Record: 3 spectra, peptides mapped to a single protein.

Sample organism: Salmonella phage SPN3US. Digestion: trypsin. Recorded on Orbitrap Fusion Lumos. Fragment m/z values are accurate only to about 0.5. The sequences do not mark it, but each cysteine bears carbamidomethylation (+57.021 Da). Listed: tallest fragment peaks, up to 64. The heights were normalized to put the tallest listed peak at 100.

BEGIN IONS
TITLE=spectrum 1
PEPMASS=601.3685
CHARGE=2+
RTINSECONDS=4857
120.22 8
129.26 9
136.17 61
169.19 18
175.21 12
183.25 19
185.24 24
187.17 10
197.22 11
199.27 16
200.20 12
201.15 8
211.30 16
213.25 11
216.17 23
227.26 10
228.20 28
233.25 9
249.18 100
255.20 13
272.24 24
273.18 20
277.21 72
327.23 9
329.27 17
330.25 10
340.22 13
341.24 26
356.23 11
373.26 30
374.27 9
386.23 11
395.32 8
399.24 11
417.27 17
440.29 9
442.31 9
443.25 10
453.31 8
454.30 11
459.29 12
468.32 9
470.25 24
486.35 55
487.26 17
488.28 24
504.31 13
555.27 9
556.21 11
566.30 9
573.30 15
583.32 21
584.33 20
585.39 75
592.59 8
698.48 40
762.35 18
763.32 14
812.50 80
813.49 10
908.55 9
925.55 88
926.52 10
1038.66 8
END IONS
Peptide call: YLLNLVLTPR
Confidence: 99%
Fragment assignments: y1 175.21; y2 272.24; y3 373.26; y4 486.35; y5 585.39; y6 698.48; y7 812.50; y8 925.55; y9 1038.66; b2 277.21; b4 504.31; y2-NH3 255.20; y3-NH3 356.23; y4-H2O 468.32; y8-NH3 908.55; a2 249.18; precursor-H2O^2+ 592.59; y3 isotope 374.27; y7 isotope 813.49; y8 isotope 926.52

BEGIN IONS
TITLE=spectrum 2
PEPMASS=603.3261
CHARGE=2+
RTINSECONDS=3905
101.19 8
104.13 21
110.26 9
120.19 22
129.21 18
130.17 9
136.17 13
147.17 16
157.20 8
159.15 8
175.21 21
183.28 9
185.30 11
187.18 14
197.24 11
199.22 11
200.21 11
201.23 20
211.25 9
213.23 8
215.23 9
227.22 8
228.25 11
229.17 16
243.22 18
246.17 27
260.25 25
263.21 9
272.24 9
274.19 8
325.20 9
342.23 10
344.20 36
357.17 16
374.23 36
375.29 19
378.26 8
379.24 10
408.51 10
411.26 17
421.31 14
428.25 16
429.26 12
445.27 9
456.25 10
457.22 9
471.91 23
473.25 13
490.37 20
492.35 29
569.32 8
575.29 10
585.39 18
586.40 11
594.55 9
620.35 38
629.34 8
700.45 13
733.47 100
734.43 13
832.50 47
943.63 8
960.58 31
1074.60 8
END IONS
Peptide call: MNQVLQAFVR
Confidence: 99%
Fragment assignments: y1 175.21; y2 274.19; y3 421.31; y4 492.35; y5 620.35; y6 733.47; y7 832.50; y8 960.58; y9 1074.60; b2 246.17; b3 374.23; b4 473.25; y1-H2O 157.20; y8-NH3 943.63; b2-NH3 229.17; b3-NH3 357.17; b4-NH3 456.25; b5-NH3 569.32; a4 445.27; precursor-H2O^2+ 594.55; Imm-F 120.19; y6 isotope 734.43

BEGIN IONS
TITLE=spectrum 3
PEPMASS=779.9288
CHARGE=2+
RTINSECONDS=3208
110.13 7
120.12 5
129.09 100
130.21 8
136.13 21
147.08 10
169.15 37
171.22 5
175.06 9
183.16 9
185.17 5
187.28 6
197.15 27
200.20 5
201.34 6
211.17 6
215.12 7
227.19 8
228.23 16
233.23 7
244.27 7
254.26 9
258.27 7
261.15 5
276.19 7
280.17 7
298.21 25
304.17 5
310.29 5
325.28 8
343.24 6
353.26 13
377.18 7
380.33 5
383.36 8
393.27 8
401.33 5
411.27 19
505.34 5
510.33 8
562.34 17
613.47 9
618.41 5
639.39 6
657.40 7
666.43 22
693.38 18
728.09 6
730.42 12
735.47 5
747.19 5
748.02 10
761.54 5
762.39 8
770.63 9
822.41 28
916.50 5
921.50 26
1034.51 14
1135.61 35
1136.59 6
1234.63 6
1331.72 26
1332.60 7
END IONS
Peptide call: VKPVTLVEMGGATEK
Confidence: 99%
Fragment assignments: y1 147.08; y2 276.19; y3 377.18; y5 505.34; y6 562.34; y7 693.38; y8 822.41; y9 921.50; y10 1034.51; y11 1135.61; y12 1234.63; y13 1331.72; y13^2+ 666.43; y14^2+ 730.42; b2 228.23; b3 325.28; y1-H2O 129.09; y2-H2O 258.27; y13-H2O^2+ 657.40; b2-NH3 211.17; a2 200.20; y11 isotope 1136.59; y13 isotope 1332.60

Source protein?
Putative DNA-directed RNA polymerase beta' subunit (SPN3US_0035, G5DEC8).

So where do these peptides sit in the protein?
MNQVLQAFVR (194-203), YLLNLVLTPR (389-398), VKPVTLVEMGGATEK (576-590).

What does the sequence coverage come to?
The peptides include 35 of the 701 residues of the protein (5%).